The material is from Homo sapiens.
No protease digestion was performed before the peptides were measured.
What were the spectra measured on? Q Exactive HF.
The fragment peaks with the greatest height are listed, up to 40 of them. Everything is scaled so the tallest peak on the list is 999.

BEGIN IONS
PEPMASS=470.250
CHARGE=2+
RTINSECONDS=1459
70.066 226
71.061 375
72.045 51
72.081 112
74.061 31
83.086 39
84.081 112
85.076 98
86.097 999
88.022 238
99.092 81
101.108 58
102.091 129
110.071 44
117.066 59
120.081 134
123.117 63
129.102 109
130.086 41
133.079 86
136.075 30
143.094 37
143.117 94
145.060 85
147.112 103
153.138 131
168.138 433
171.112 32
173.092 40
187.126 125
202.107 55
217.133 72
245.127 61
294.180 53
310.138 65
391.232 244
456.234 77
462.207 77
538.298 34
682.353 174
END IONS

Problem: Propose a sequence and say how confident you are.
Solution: SGLGSFPFK
How sure: near certain, 99%

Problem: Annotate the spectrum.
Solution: 70.066 -> imm(P), 84.081 -> imm(K-NH3), 86.097 -> imm(L/I), 101.108 -> imm(K), 117.066 -> a2+, 120.081 -> imm(F), 129.102 -> y1-H2O+, 130.086 -> y1-NH3+, 143.117 -> internal-GL-CO, 145.060 -> b2+, 147.112 -> y1+, 171.112 -> internal-GL, 217.133 -> internal-FP-CO, 245.127 -> internal-FP, 294.180 -> y2+, 391.232 -> y3+, 538.298 -> y4+, 682.353 -> y6+

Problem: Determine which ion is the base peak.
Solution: m/z 86.097, ion imm(L/I), the immonium ion of leucine or isoleucine.